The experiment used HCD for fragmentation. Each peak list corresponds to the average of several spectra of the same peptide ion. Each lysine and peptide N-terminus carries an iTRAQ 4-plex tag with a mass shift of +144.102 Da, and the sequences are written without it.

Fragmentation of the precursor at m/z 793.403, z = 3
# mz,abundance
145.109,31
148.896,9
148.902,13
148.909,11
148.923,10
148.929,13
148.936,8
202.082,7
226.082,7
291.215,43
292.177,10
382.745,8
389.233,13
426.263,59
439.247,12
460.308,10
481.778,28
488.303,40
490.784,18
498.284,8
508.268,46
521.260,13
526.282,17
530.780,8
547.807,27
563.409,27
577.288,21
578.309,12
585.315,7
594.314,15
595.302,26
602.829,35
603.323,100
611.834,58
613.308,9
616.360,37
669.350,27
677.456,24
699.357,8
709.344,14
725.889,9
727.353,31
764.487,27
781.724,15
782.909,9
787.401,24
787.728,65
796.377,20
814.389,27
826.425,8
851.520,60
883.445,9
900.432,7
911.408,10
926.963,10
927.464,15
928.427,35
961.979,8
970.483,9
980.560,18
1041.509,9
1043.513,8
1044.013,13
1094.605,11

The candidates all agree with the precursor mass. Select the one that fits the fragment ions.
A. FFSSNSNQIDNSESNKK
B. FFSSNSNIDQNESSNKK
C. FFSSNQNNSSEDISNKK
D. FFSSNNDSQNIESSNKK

Option: B; peptide: FFSSNSNIDQNESSNKK.

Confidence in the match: confident
Labelled peaks: 145.11 cleaved tag, 202.08 int(SN), 291.22 y1, 292.18 b1, 382.75 y4 2+, 426.26 y5 2+, 439.25 b2, 481.78 y6-H2O 2+, 490.78 y6 2+, 498.28 a3, 508.27 b3-H2O, 526.28 b3, 547.81 y7 2+, 563.41 y2, 585.32 a4, 595.30 b4-H2O, 602.83 y8-H2O 2+, 603.32 y8-NH3 2+, 611.83 y8 2+, 613.31 b4, 669.35 y9 2+, 677.46 y3, 699.36 a5, 709.34 b5-H2O, 725.89 y10 2+, 727.35 b5, 764.49 y4, 782.91 y11 2+, 787.40 parent-H2O 3+, 787.73 parent-NH3 3+, 796.38 b6-H2O, 814.39 b6, 826.43 y12 2+, 851.52 y5, 883.45 y13 2+, 900.43 a7, 911.41 b7-NH3, 926.96 y14 2+, 927.46 y14 2+ iso1, 928.43 b7, 961.98 y15-NH3 2+, 970.48 y15 2+, 980.56 y6, 1041.51 b8, 1044.01 y16 2+, 1094.61 y7